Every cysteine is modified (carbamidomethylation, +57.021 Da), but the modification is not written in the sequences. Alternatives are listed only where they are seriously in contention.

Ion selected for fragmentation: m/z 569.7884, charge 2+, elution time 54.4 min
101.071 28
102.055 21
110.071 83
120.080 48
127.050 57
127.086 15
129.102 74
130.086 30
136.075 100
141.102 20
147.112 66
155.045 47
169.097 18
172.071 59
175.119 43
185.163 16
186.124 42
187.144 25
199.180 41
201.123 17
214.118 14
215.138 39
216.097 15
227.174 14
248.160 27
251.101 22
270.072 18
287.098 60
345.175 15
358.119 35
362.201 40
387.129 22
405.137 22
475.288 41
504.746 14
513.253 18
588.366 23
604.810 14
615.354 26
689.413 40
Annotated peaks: 147.11 (y1+) | 248.16 (y2+) | 362.20 (y3+) | 475.29 (y4+) | 588.37 (y5+) | 689.41 (y6+) | 172.07 (b2+) | 287.10 (b3+) | 129.10 (y1-H2O+) | 130.09 (y1-NH3+) | 345.18 (y3-NH3+) | 155.05 (b2-NH3+) | 270.07 (b3-NH3+) | 187.14 (int. TI-CO) | 199.18 (int. IL-CO) | 215.14 (int. TI) | 216.10 (int. NT) | 227.17 (int. IL) | 136.08 (imm. Y)
Interpretation: GNDYTILNTK
Estimated probability: 0.99
Modified residues: none | Chemical formula: C49H79N13O18 | Calculated mass: 1137.5666 Da | Precursor mass error: -3.8 ppm | Explained intensity: 57% | Residues the ladder does not order: G1-N2

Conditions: Proteins were cut into peptides with trypsin. Fragmentation was carried out by HCD, with Q Exactive as the instrument.